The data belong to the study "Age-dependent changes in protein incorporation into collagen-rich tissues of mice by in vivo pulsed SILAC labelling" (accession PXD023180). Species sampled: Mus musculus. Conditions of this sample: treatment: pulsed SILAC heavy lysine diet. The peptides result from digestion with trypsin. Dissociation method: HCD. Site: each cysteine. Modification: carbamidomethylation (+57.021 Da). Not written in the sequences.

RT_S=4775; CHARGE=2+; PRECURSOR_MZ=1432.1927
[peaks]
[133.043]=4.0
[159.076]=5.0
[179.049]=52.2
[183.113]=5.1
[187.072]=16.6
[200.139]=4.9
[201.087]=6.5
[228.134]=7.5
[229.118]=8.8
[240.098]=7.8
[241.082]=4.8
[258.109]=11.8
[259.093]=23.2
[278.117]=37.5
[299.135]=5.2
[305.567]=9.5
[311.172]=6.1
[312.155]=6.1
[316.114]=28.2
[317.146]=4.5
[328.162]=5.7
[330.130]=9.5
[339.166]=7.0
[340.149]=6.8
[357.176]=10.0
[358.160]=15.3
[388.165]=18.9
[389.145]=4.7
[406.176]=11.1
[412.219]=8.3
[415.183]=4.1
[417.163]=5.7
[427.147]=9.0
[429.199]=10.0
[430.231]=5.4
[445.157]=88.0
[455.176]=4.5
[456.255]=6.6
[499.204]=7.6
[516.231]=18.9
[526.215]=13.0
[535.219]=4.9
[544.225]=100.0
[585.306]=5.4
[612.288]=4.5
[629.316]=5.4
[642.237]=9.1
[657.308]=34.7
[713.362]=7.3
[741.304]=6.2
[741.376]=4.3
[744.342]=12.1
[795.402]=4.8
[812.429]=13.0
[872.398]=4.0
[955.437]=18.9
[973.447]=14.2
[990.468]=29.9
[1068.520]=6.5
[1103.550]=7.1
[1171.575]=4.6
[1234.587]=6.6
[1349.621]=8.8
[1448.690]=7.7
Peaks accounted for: y1 (179.049); y2 (278.117); y3 (406.176); y4 (535.219); y8 (990.468); y9 (1103.550); y10 (1234.587); y11 (1349.621); y12 (1448.690); b2 (187.072); b3 (316.114); b4 (445.157); b5 (544.225); b6 (657.308); b7 (744.342); b8 (872.398); b9 (973.447); y3-H2O (388.165); y3-NH3 (389.145); b4-H2O (427.147); b5-H2O (526.215); b9-H2O (955.437); b10-H2O (1068.520); a2 (159.076); a4 (417.163); a5 (516.231); a6 (629.316); int QV-CO (200.139); int AE (201.087); int QV (228.134); int EV (229.118); int EQ-H2O (240.098); int EE-H2O (241.082); int EQ (258.109); int EE (259.093); int SQT-H2O (299.135); int SQT (317.146); int NNV (328.162); int AEE (330.130); int VEQ-H2O (339.166); int EEV-H2O (340.149); int VEQ (357.176); int EEV (358.160); int AEEV (429.199); int ISQT (430.231); int KNNV (456.255); Imm-C(cam) (133.043)
Sequence: DAEEVISQTIDTIVDMIKNNVEQVC (0.99)
PTMs: only the fixed ones
Molecular formula: C119H199N31O46S2
Intensity explained: 87%
Bond coverage: 17 of 24
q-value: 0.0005
From protein: Collagen alpha-1(VI) chain (Col6a1, Q04857)
Protein positions: 222-246
Organism: Mus musculus
Specificity: one end was not made by the enzyme
Stretches of unproven order: D1-A2, I10-I13, K18-V21